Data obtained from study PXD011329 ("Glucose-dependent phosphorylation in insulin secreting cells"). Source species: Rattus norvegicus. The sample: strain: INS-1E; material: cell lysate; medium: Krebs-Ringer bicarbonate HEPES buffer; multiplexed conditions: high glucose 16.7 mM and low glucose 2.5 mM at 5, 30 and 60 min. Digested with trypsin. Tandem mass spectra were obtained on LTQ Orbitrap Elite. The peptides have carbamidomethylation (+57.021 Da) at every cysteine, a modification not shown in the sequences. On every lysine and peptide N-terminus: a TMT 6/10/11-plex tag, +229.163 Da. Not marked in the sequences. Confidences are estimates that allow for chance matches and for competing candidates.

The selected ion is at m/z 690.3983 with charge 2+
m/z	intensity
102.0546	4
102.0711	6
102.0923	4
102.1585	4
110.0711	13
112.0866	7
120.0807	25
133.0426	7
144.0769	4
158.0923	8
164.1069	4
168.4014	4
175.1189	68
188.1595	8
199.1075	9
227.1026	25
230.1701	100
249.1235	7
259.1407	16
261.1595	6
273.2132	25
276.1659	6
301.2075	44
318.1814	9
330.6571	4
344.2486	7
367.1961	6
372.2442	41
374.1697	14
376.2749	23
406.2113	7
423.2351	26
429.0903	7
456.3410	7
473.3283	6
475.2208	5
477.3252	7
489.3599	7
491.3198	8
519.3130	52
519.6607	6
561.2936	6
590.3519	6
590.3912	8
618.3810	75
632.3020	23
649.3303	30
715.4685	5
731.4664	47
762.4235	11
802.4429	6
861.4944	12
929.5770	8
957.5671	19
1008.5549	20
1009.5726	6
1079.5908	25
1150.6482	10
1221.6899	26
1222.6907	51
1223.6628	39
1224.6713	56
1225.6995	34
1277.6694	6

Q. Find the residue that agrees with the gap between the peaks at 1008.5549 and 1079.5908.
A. A gap of 71.0359 fits alanine (A), residue mass 71.0371.

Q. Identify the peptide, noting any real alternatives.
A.
1. AAFVLPEFTR [secure]

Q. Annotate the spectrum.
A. 102.0546 Imm-E, 112.0866 Imm-R-NH3, 120.0807 Imm-F, 158.0923 y1-NH3+, 175.1189 y1+, 199.1075 PE-CO internal, 227.1026 PE internal, 230.1701 whole tag, 249.1235 FT internal, 259.1407 y2-NH3+, 273.2132 a1+, 276.1659 y2+, 301.2075 b1+, 318.1814 AFV internal, 344.2486 a2+, 372.2442 b2+, 374.1697 PEF internal, 406.2113 y3-NH3+, 423.2351 y3+, 475.2208 PEFT internal, 491.3198 a3+, 519.3130 b3+, 618.3810 b4+, 632.3020 y5-NH3+, 649.3303 y5+, 731.4664 b5+, 957.5671 b7+, 1008.5549 y8+, 1079.5908 y9+

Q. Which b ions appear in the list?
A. b1, b2, b3, b4, b5 and b7.